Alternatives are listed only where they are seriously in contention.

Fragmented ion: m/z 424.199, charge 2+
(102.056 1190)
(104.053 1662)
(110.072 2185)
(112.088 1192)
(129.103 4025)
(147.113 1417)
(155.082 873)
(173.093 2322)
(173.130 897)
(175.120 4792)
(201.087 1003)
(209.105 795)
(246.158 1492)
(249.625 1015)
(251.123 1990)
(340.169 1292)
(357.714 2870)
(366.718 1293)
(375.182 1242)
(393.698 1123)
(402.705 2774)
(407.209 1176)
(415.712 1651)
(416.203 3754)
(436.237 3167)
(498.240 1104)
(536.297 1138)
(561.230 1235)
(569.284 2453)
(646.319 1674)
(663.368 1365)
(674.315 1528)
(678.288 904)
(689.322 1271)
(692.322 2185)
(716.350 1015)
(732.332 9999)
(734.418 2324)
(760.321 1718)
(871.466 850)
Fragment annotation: y1+ at 175.120, y2+ at 246.158, y4+ at 498.240, y4++ at 249.625, y5+ at 569.284, y6+ at 716.350, a2+ at 251.123, Imm-M at 104.053, Imm-H at 110.072, Imm-R-NH3 at 112.088
Best hit: MFAHDAR (confident)
Intensity explained: 24% | Cleavages seen: 5 of 6 | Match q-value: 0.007 | Precursor neutral mass: 846.383 Da

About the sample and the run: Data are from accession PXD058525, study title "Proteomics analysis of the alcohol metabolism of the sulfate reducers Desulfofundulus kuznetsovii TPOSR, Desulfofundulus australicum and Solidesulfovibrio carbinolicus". Conditions of this sample: material: cells; genotype: wild type; treatment: electron donor: ethanol; dose: 20 mM; medium: sulfate basal medium with cobalt and vitamin B12; time: mid-exponential phase. Proteolytic enzyme: trypsin. For these measurements the instrument was Orbitrap Exploris 480 and fragmentation was done by HCD.